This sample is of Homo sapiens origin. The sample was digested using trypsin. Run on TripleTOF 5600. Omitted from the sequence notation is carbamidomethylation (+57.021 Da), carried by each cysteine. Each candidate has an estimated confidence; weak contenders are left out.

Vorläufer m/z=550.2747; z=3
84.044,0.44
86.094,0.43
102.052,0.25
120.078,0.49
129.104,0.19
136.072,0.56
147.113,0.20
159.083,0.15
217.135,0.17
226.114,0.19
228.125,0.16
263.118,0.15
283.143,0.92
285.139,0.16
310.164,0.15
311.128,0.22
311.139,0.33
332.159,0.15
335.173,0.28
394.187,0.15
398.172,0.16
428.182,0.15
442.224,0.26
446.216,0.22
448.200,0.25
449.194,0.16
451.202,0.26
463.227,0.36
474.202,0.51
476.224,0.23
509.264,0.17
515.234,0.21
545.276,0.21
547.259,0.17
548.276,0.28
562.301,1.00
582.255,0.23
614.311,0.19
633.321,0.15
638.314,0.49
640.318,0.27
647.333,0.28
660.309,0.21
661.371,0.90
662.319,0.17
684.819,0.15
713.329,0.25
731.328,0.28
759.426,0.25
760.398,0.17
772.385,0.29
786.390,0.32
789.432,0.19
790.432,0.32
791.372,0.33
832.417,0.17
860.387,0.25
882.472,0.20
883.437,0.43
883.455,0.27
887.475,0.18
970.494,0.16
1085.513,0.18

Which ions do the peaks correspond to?
mz,ion
562.301,y5
283.143,a2
661.371,y6
474.202,b3
120.078,imm. F
84.044,imm. E-H2O
463.227,y4
311.139,b2
335.173,y3
731.328,b6
860.387,b7
713.329,b6-H2O
446.216,a3
545.276,y5-NH3
660.309,b5
147.113,y1
789.432,y7

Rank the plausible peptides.
1) YFYVSAEQVVQGMK | near certain, 99%

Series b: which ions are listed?
b2, b3, b5, b6 and b7.

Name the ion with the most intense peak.
You are looking at y5 at m/z 562.301, which corresponds to the last 5 residues (VQGMK), charge 1+.

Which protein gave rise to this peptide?
Thioredoxin domain-containing protein 12 (TXNDC12, O95881), residues 139 to 152.

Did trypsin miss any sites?
It has none.